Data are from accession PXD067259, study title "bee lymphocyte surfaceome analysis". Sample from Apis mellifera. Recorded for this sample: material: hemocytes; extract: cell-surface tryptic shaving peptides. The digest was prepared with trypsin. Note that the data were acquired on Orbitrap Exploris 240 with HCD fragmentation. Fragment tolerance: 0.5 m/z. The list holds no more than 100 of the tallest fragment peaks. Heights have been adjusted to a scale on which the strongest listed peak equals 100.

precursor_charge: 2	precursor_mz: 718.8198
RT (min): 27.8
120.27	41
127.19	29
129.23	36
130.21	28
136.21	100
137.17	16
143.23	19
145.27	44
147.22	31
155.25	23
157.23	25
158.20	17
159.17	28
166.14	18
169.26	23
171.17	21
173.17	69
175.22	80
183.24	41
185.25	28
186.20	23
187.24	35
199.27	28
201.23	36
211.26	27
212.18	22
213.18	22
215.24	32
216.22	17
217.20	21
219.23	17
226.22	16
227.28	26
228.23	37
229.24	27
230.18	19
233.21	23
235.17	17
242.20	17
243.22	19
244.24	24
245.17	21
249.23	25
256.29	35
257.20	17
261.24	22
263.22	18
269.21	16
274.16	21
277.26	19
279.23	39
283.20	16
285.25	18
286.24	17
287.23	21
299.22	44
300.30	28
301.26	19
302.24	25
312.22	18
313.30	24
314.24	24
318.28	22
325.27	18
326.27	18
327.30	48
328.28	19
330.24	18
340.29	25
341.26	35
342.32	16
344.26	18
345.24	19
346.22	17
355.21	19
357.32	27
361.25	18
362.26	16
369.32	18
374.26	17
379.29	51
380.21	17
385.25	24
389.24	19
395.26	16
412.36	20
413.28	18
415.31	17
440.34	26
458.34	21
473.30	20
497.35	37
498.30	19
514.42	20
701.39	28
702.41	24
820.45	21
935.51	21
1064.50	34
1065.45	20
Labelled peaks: {"175.22": "y1 +R", "379.29": "y3 +GF", "820.45": "y6 +YYD", "935.51": "y7 +D", "1064.50": "y8 +E", "173.17": "b2 +TA", "274.16": "b3 +T", "157.23": "y1-H2O", "361.25": "y3-H2O", "155.25": "b2-H2O", "256.29": "b3-H2O", "355.21": "b4-H2O", "145.27": "a2", "345.24": "a4", "120.27": "F immonium", "136.21": "Y immonium", "380.21": "y3 isotope", "1065.45": "y8 isotope"}
Proposed peptide: TATVEDYYDGFR, very strong
Modifications: none
Matched intensity: 26%
Backbone bonds with an ion: 7 of 11
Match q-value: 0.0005
Source protein: Lysophospholipid acyltransferase 2 (LOC552342, A0A7M7TG15)
Location: 2-13
Organism: Apis mellifera